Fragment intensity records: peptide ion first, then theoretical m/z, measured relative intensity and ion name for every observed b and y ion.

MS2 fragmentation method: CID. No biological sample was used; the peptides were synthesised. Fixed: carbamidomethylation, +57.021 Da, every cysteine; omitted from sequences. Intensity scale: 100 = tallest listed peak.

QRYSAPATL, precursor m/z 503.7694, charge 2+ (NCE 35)
    233.150, 14% <y2>
    268.135, 1% <b4²⁺>
    285.167, 1% <b2>
    304.187, 1% <y3>
    352.180, 2% <b6²⁺>
    387.698, 4% <b7²⁺>
    401.239, 41% <y4>
    438.222, 100% <b8²⁺>
    448.230, 1% <b3>
    535.262, 3% <b4>
    559.309, 1% <y6>
    606.299, 48% <b5>
    703.352, 1% <b6>
    722.372, 1% <y7>
    774.389, 21% <b7>
    875.437, 7% <b8>
    878.473, 1% <y8>

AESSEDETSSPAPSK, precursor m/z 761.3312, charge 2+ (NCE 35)
    234.145, 3% <y2>
    288.119, 7% <b3>
    331.198, 98% <y3>
    375.151, 2% <b4>
    387.703, 1% <y8²⁺>
    402.235, 7% <y4>
    452.225, 1% <y9²⁺>
    499.287, 94% <y5>
    504.194, 7% <b5>
    574.259, 2% <y11²⁺>
    586.320, 70% <y6>
    617.775, 2% <y12²⁺>
    619.221, 12% <b6>
    661.291, 66% <y13²⁺>
    673.352, 51% <y7>
    725.813, 5% <y14²⁺>
    748.263, 17% <b7>
    774.399, 53% <y8>
    849.311, 18% <b8>
    903.442, 29% <y9>
    936.343, 26% <b9>
    1018.469, 64% <y10>
    1023.375, 37% <b10>
    1120.428, 4% <b11>
    1147.511, 25% <y11>
    1191.465, 100% <b12>
    1234.543, 22% <y12>
    1288.518, 2% <b13>
    1321.575, 33% <y13>
    1375.550, 9% <b14>

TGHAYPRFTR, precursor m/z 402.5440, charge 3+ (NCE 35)
    159.076, 3% <b2>
    175.119, 5% <y1>
    184.090, 1% <b4²⁺>
    212.121, 1% <y3²⁺>
    276.167, 1% <y2>
    290.172, 1% <y4²⁺>
    296.135, 11% <b3>
    314.148, 1% <b6²⁺>
    338.698, 9% <y5²⁺>
    367.172, 6% <b4>
    392.198, 2% <b7²⁺>
    420.230, 29% <y6²⁺>
    423.235, 3% <y3>
    455.748, 100% <y7²⁺>
    516.257, 4% <b9²⁺>
    524.278, 27% <y8²⁺>
    530.236, 6% <b5>
    552.789, 14% <y9²⁺>
    579.336, 1% <y4>
    627.289, 1% <b6>
    676.389, 1% <y5>
    783.390, 1% <b7>
    839.452, 1% <y6>
    910.489, 1% <y7>
    930.458, 1% <b8>

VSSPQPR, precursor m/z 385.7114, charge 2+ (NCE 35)
    175.119, 100% <y1>
    187.108, 16% <b2>
    249.145, 10% <y4²⁺>
    272.172, 13% <y2>
    274.140, 6% <b3>
    292.661, 26% <y5²⁺>
    336.177, 1% <y6²⁺>
    371.193, 5% <b4>
    400.230, 2% <y3>
    497.283, 30% <y4>
    499.251, 2% <b5>
    584.315, 45% <y5>
    596.304, 1% <b6>
    671.347, 10% <y6>

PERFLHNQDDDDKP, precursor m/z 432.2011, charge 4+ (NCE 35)
    122.586, 1% <y2²⁺>
    180.100, 1% <y3²⁺>
    192.106, 1% <b3²⁺>
    227.103, 2% <b2>
    237.613, 2% <y4²⁺>
    244.166, 11% <y2>
    260.810, 1% <b6³⁺>
    265.640, 1% <b4²⁺>
    295.127, 2% <y5²⁺>
    298.824, 7% <b7³⁺>
    322.182, 1% <b5²⁺>
    341.510, 46% <b8³⁺>
    352.640, 1% <y6²⁺>
    359.193, 26% <y3>
    361.816, 1% <y9³⁺>
    379.853, 100% <b9³⁺>
    383.204, 1% <b3>
    390.711, 35% <b6²⁺>
    399.511, 11% <y10³⁺>
    416.670, 2% <y7²⁺>
    418.195, 83% <b10³⁺>
    447.733, 23% <b7²⁺>
    448.534, 3% <y11³⁺>
    456.537, 73% <b11³⁺>
    473.691, 3% <y8²⁺>
    474.219, 27% <y4>
    494.880, 10% <b12³⁺>
    500.567, 1% <y12³⁺>
    511.762, 17% <b8²⁺>
    530.272, 1% <b4>
    537.578, 23% <b13³⁺>
    542.221, 1% <y9²⁺>
    543.581, 23% <y13³⁺>
    569.275, 21% <b9²⁺>
    589.246, 22% <y5>
    598.763, 1% <y10²⁺>
    626.789, 13% <b10²⁺>
    643.356, 3% <b5>
    672.297, 1% <y11²⁺>
    684.302, 12% <b11²⁺>
    704.273, 15% <y6>
    741.816, 73% <b12²⁺>
    750.347, 1% <y12²⁺>
    780.415, 3% <b6>
    832.332, 1% <y7>
    894.458, 1% <b7>
    946.375, 1% <y8>
    1022.517, 1% <b8>

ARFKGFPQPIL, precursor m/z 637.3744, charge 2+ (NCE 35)
    228.146, 2% <b2>
    245.186, 3% <y2>
    342.239, 41% <y3>
    354.203, 1% <b6²⁺>
    375.214, 1% <b3>
    402.729, 1% <b7²⁺>
    450.271, 1% <y8²⁺>
    466.759, 11% <b8²⁺>
    470.297, 6% <y4>
    503.309, 15% <b4>
    515.285, 19% <b9²⁺>
    523.805, 2% <y9²⁺>
    560.330, 4% <b5>
    567.350, 22% <y5>
    571.827, 100% <b10²⁺>
    707.399, 41% <b6>
    714.419, 3% <y6>
    771.440, 4% <y7>
    804.452, 8% <b7>
    899.535, 1% <y8>
    932.510, 87% <b8>
    1029.563, 1% <b9>
    1046.603, 3% <y9>

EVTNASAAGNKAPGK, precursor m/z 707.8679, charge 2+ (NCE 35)
    204.134, 1% <y2>
    229.118, 2% <b2>
    301.187, 71% <y3>
    330.166, 1% <b3>
    336.195, 1% <y7²⁺>
    372.224, 24% <y4>
    407.233, 1% <y9²⁺>
    444.209, 1% <b4>
    450.749, 3% <y10²⁺>
    486.267, 1% <y11²⁺>
    500.319, 7% <y5>
    515.246, 10% <b5>
    522.259, 1% <b11²⁺>
    543.289, 10% <y12²⁺>
    557.778, 2% <b12²⁺>
    593.812, 52% <y13²⁺>
    602.278, 3% <b6>
    606.304, 1% <b13²⁺>
    614.362, 6% <y6>
    634.815, 1% <b14²⁺>
    643.347, 11% <y14²⁺>
    671.383, 36% <y7>
    673.315, 5% <b7>
    742.421, 30% <y8>
    744.352, 7% <b8>
    801.374, 2% <b9>
    813.458, 27% <y9>
    900.490, 53% <y10>
    915.417, 3% <b10>
    971.527, 17% <y11>
    1043.512, 9% <b11>
    1085.570, 6% <y12>
    1114.549, 100% <b12>
    1186.617, 7% <y13>
    1211.601, 1% <b13>
    1268.623, 4% <b14>

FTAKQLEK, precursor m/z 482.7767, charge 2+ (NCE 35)
    147.113, 9% <y1>
    249.123, 16% <b2>
    259.153, 1% <y4²⁺>
    276.155, 8% <y2>
    288.661, 1% <b5²⁺>
    320.160, 1% <b3>
    323.200, 1% <y5²⁺>
    345.203, 1% <b6²⁺>
    358.719, 25% <y6²⁺>
    389.239, 6% <y3>
    409.243, 59% <y7²⁺>
    409.724, 59% <b7²⁺>
    448.255, 5% <b4>
    517.298, 15% <y4>
    576.314, 6% <b5>
    645.393, 19% <y5>
    689.398, 13% <b6>
    716.430, 100% <y6>
    817.478, 13% <y7>
    818.441, 53% <b7>